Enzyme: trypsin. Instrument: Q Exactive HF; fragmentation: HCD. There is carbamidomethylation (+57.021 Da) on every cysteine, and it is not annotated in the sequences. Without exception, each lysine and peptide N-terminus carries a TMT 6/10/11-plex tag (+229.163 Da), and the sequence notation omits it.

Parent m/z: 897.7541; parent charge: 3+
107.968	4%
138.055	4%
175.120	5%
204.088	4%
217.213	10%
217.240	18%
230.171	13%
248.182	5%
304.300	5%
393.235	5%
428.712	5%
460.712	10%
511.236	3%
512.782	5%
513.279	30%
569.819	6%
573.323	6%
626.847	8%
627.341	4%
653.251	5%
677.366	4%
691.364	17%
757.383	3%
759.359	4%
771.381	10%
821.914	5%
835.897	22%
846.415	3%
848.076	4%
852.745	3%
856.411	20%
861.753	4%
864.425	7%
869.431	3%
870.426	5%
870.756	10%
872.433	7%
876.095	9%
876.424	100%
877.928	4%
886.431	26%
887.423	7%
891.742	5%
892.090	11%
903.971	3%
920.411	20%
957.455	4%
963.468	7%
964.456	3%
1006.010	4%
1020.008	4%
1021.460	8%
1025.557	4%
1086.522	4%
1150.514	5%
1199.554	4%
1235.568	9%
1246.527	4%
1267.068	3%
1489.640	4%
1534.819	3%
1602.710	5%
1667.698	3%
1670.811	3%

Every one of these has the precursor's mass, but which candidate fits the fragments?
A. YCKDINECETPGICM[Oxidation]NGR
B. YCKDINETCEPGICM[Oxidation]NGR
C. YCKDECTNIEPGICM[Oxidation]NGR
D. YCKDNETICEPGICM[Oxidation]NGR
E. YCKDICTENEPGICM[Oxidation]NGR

A, namely YCKDINECETPGICM[Oxidation]NGR.

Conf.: very strong, 99%
Ions assigned: [(175.120, "y1"), (653.251, "y5"), (920.411, "y8"), (460.712, "y8²⁺"), (1021.460, "y9"), (511.236, "y9²⁺"), (1150.514, "y10"), (393.235, "b1"), (1025.557, "b4"), (513.279, "b4²⁺"), (569.819, "b5²⁺"), (626.847, "b6²⁺"), (691.364, "b7²⁺"), (771.381, "b8²⁺"), (1670.811, "b9"), (835.897, "b9²⁺"), (886.431, "b10²⁺"), (963.468, "b12²⁺"), (1020.008, "b13²⁺"), (759.359, "y7-CH4SO"), (856.411, "y8-CH4SO"), (428.712, "y8-CH4SO²⁺"), (957.455, "y9-CH4SO"), (1602.710, "y14-CH4SO"), (876.424, "p-CH4SO³⁺"), (891.742, "p-H2O³⁺"), (892.090, "p-NH3³⁺"), (230.171, "whole tag")]